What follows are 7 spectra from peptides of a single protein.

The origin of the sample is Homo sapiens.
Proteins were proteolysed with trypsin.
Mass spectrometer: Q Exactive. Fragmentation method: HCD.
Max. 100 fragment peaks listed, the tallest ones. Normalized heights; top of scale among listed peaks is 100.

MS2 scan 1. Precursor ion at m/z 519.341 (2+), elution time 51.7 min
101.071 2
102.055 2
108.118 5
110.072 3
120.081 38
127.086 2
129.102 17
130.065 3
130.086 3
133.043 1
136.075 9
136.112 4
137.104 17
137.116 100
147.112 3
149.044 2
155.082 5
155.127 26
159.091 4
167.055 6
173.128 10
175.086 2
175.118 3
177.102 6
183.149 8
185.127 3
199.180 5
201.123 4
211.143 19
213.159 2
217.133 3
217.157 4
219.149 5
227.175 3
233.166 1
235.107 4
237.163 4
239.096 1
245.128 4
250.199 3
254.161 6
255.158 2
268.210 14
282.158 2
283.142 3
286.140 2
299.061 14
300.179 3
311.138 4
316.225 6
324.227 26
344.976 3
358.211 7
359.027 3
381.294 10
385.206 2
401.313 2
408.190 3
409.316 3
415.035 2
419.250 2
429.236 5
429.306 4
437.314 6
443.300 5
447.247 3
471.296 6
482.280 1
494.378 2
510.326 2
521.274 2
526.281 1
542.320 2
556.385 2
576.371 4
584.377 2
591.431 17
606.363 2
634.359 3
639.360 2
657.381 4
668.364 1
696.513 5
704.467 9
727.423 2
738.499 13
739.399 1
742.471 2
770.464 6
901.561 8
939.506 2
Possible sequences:
1. K[Label:13C(6)15N(2)]YFPLLLK[Label:13C(6)15N(2)] (confidence 0.99)
Peak labels:
155.127	y1
268.210	y2
381.294	y3
494.378	y4
591.431	y5
738.499	y6
901.561	y7
300.179	b2
447.247	b3
657.381	b5
770.464	b6
137.116	y1-H2O
250.199	y2-H2O
429.236	b3-H2O
419.250	a3
742.471	a6
324.227	int. PLL
358.211	int. FPL
408.190	int. YFP
437.314	int. PLLL
471.296	int. FPLL
521.274	int. YFPL
120.081	imm. F
136.075	imm. Y

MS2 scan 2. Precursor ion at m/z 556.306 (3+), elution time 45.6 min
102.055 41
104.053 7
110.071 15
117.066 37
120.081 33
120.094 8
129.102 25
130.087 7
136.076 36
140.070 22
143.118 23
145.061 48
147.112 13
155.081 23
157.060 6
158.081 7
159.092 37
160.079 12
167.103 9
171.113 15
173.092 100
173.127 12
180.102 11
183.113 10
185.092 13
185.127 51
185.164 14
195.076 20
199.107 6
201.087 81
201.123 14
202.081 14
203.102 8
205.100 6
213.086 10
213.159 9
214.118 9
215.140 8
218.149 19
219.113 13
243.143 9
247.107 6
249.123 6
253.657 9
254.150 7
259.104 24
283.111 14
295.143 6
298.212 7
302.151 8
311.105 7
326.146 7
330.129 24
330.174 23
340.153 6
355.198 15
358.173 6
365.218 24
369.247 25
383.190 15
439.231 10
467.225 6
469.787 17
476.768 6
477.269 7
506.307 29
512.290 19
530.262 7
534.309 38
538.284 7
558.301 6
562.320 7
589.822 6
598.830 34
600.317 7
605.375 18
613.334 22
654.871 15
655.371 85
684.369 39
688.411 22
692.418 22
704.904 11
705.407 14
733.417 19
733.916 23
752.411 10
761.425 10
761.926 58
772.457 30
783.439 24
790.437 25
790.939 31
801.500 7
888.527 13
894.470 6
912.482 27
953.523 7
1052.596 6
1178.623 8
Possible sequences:
1. SGGGVLEER[Label:13C(6)15N(4)]PLTLYR[Label:13C(6)15N(4)] (confidence 0.99)
Peak labels:
185.127	y1
562.320	y4
772.457	y6
469.787	y7^2+
534.309	y8^2+
598.830	y9^2+
655.371	y10^2+
704.904	y11^2+
733.417	y12^2+
761.926	y13^2+
790.437	y14^2+
145.061	b2
202.081	b3
259.104	b4
358.173	b5
589.822	y9-H2O^2+
117.066	a2
330.174	a5
214.118	int. GGV
538.284	int. LEER[Label:13C(6)15N(4)]
102.055	imm. E
136.076	imm. Y
705.407	y11^2+ M+1
733.916	y12^2+ M+1
790.939	y14^2+ M+1

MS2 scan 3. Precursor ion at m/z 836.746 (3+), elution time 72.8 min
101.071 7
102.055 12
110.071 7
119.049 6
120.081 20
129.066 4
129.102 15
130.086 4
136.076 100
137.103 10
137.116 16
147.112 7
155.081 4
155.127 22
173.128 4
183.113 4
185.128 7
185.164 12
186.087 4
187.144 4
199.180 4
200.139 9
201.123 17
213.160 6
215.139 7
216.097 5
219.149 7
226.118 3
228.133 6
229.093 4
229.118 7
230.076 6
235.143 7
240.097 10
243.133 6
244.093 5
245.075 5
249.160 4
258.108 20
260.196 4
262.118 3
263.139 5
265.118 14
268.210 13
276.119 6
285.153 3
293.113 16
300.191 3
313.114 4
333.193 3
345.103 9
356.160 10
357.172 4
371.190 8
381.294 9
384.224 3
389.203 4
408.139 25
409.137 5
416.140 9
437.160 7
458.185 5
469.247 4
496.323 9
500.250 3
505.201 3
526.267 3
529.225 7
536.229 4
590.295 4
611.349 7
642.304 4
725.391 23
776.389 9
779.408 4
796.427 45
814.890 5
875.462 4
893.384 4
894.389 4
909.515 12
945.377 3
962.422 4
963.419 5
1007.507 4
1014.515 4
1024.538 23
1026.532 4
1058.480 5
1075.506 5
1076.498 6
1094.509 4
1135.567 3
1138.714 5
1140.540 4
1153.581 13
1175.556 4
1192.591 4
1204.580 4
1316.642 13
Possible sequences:
1. SSTLFNNESLVYEDIANDDLLK[Label:13C(6)15N(2)] (confidence 0.99)
Peak labels:
155.127	y1
268.210	y2
381.294	y3
496.323	y4
611.349	y5
725.391	y6
796.427	y7
909.515	y8
1024.538	y9
1153.581	y10
1316.642	y11
276.119	b3
389.203	b4
1192.591	b11
137.116	y1-H2O
779.408	y7-NH3
1007.507	y9-NH3
1135.567	y10-H2O
258.108	b3-H2O
371.190	b4-H2O
962.422	b9-H2O
1075.506	b10-H2O
1076.498	b10-NH3
1175.556	b11-NH3
173.128	int. SL-CO
183.113	int. SL-H2O
185.128	int. IA
185.164	int. LV-CO
186.087	int. AN
187.144	int. TL-CO
201.123	int. SL
213.160	int. LV
215.139	int. TL
216.097	int. NE-CO
229.093	int. NN
229.118	int. DI
230.076	int. ND
235.143	int. VY-CO
244.093	int. NE
245.075	int. ED
262.118	int. FN
263.139	int. VY
265.118	int. YE-CO
293.113	int. YE
300.191	int. SLV
345.103	int. NDD
408.139	int. YED
416.140	int. ANDD
458.185	int. NDDL
505.201	int. FNNE
102.055	imm. E
120.081	imm. F
136.076	imm. Y
963.419	b9-H2O M+1

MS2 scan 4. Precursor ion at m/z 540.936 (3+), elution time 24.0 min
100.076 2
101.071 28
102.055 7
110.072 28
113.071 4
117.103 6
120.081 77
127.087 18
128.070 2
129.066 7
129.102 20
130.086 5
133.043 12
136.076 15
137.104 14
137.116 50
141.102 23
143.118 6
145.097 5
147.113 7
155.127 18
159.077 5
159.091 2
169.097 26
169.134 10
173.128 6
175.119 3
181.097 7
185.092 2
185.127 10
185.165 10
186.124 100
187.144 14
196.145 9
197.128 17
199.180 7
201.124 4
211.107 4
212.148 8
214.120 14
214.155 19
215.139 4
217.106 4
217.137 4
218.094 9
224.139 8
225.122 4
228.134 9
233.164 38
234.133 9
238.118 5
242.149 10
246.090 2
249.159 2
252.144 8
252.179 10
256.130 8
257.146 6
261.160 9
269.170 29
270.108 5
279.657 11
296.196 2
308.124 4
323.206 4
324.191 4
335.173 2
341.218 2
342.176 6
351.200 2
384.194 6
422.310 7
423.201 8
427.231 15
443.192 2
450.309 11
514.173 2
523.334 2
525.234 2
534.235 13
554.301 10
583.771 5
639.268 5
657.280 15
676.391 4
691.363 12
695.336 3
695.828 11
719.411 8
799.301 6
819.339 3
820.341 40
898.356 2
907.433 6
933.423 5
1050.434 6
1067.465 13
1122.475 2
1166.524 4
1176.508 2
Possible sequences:
1. NVQLVC[Carbamidomethyl]SEHGLDNK[Label:13C(6)15N(2)] (confidence 0.99)
Peak labels:
155.127	y1
269.170	y2
384.194	y3
554.301	y5
691.363	y6
907.433	y8
1067.465	y9
534.235	y9^2+
1166.524	y10
583.771	y10^2+
214.120	b2
342.176	b3
137.116	y1-H2O
252.144	y2-NH3
1050.434	y9-NH3
525.234	y9-H2O^2+
695.336	y12-H2O^2+
695.828	y12-NH3^2+
186.124	a2
341.218	int. VQL
423.201	int. HGLD
514.173	int. C[Carbamidomethyl]SEH
101.071	imm. Q
102.055	imm. E
110.072	imm. H
133.043	imm. C(cam)

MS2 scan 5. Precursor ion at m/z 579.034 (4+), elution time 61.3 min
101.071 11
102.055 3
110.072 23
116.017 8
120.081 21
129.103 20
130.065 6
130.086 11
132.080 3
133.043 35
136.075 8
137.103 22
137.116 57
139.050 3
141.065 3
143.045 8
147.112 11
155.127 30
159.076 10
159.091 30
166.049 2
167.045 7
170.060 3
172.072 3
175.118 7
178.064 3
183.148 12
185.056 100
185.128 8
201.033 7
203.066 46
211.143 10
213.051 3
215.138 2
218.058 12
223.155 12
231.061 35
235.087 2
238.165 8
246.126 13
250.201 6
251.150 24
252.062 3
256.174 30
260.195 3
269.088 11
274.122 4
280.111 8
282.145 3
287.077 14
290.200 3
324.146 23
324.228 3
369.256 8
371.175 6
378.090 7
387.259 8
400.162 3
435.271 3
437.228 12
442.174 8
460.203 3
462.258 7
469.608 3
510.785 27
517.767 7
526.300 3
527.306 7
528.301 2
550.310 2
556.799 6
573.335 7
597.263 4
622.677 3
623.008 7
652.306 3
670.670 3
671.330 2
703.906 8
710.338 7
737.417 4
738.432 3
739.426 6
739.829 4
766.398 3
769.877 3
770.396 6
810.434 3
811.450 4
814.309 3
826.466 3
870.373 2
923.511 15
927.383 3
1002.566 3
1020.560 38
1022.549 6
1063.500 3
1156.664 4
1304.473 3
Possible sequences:
1. DDGC[Carbamidomethyl]C[Carbamidomethyl]LWHLK[Label:13C(6)15N(2)]PPSC[Carbamidomethyl]PLLTK[Label:13C(6)15N(2)] (confidence 0.99)
Peak labels:
155.127	y1
256.174	y2
369.256	y3
290.200	y5^2+
739.426	y6
826.466	y7
923.511	y8
462.258	y8^2+
1020.560	y9
510.785	y9^2+
1156.664	y10
703.906	y12^2+
469.608	y12^3+
622.677	y15^3+
231.061	b2
137.116	y1-H2O
238.165	y2-H2O
213.051	b2-H2O
203.066	a2
282.145	int. PPS
324.228	int. PLL
371.175	int. C[Carbamidomethyl]PL
378.090	int. GC[Carbamidomethyl]C[Carbamidomethyl]
387.259	int. HLK[Label:13C(6)15N(2)]
437.228	int. LWH
442.174	int. PPSC[Carbamidomethyl]
460.203	int. C[Carbamidomethyl]LW
550.310	int. LWHL
573.335	int. WHLK[Label:13C(6)15N(2)]
597.263	int. C[Carbamidomethyl]LWH
110.072	imm. H
133.043	imm. C(cam)
159.091	imm. W
623.008	y15^3+ M+1

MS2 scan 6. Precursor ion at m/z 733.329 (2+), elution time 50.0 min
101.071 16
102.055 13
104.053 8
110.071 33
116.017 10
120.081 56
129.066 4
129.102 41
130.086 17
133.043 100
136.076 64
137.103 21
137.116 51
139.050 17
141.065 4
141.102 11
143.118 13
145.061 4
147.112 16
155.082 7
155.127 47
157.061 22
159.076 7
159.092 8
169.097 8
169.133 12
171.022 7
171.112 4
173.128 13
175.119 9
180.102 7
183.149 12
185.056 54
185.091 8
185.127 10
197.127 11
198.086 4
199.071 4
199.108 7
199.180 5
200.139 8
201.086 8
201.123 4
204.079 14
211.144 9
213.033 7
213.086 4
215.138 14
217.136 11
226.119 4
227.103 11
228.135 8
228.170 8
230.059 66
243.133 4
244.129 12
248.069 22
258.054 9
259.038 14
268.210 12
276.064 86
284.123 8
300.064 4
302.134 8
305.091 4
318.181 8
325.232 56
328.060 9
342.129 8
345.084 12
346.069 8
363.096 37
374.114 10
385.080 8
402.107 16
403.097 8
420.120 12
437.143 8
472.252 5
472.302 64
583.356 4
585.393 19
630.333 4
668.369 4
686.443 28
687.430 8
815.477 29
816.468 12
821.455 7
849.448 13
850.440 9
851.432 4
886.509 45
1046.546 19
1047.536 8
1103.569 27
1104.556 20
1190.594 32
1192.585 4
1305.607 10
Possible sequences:
1. C[Carbamidomethyl]DSGC[Carbamidomethyl]AETLFGLK[Label:13C(6)15N(2)] (confidence 0.99)
Peak labels:
155.127	y1
268.210	y2
325.232	y3
472.302	y4
585.393	y5
686.443	y6
815.477	y7
886.509	y8
1046.546	y9
1103.569	y10
1190.594	y11
1305.607	y12
276.064	b2
363.096	b3
420.120	b4
137.116	y1-H2O
258.054	b2-H2O
345.084	b3-H2O
402.107	b4-H2O
133.043	a1
248.069	a2
143.118	int. GL-CO
145.061	int. SG
171.112	int. GL
197.127	int. TL-H2O
201.086	int. AE
215.138	int. TL
284.123	int. AET-H2O
302.134	int. AET
305.091	int. SGC[Carbamidomethyl]
318.181	int. LFG
102.055	imm. E
120.081	imm. F

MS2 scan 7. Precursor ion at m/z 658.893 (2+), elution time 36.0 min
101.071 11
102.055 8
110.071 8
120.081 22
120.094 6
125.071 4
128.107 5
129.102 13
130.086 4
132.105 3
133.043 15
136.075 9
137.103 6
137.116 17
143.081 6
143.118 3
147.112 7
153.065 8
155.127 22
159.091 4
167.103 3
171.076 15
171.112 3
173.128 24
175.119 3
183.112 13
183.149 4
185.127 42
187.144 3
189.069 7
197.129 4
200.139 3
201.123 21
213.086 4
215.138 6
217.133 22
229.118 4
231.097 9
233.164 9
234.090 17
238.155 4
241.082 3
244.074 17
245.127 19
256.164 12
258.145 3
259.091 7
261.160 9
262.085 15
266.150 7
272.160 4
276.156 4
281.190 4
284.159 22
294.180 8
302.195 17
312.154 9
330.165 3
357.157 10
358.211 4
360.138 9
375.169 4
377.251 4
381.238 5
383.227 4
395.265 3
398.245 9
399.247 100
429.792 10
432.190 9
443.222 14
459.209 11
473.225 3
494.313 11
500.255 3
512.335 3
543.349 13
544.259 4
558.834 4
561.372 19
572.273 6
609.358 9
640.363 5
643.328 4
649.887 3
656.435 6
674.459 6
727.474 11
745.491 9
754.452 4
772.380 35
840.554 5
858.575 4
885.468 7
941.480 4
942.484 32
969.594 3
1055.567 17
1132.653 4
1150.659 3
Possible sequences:
1. VTEEIAIPLR[Label:13C(6)15N(4)]R[Label:13C(6)15N(4)] (confidence 0.99)
Peak labels:
185.127	y1
561.372	y4
674.459	y5
745.491	y6
858.575	y7
429.792	y7^2+
494.313	y8^2+
558.834	y9^2+
609.358	y10^2+
201.123	b2
330.165	b3
459.209	b4
643.328	b6
1132.653	b10
183.112	b2-H2O
312.154	b3-H2O
173.128	a2
649.887	p-H2O^2+
360.138	int. TEE
377.251	int. PLR[Label:13C(6)15N(4)]
395.265	int. IAIP
473.225	int. TEEI
102.055	imm. E

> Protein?
ATPase family AAA domain-containing protein 5 (ATAD5, Q96QE3).